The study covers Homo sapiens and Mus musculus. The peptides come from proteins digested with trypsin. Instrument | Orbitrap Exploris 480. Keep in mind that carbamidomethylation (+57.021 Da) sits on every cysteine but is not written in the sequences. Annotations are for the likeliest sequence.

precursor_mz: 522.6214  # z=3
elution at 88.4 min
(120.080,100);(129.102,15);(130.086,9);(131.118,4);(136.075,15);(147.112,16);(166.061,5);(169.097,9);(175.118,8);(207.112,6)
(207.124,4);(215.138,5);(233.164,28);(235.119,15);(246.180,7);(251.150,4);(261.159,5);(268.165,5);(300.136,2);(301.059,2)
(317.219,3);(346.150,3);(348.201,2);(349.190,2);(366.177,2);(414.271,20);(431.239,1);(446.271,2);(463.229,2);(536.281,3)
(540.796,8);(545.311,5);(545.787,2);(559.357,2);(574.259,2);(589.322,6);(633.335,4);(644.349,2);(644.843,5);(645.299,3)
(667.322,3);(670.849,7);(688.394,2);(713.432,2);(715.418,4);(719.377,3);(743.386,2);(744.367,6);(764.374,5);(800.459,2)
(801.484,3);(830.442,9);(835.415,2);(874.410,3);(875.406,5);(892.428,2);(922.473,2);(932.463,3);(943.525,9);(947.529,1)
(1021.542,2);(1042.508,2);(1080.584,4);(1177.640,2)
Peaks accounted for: imm(F) 120.08, y1-H2O+ 129.10, y1-NH3+ 130.09, y1+ 147.11, internal PA 169.10, internal PH-CO 207.12, a2+ 233.16, internal PH 235.12, y2+ 246.18, internal HL 251.15, b2+ 261.16, internal PAV 268.17, internal MPA 300.14, y3+ 317.22, internal PHL 348.20, internal HLD 366.18, y4+ 414.27, internal PHLD 463.23, y10++ 540.80, y5+ 545.31, y11++ 589.32, internal PHLDAV 633.34, y12-H2O++ 644.35, y12-NH3++ 644.84, y7+ 715.42, y8+ 830.44, b8+ 922.47, y9+ 943.53, b9+ 1021.54, y10+ 1080.58, y11+ 1177.64
Peptide: FLQPHLDAVMPAVK - 0.99
Modifications: none | Formula: C73H116N18O18S | Monoisotopic mass: 1564.8436 Da | Measured neutral mass: 1564.842 Da | Termini: one end was not made by the enzyme | Stretches of unproven order: F1-L2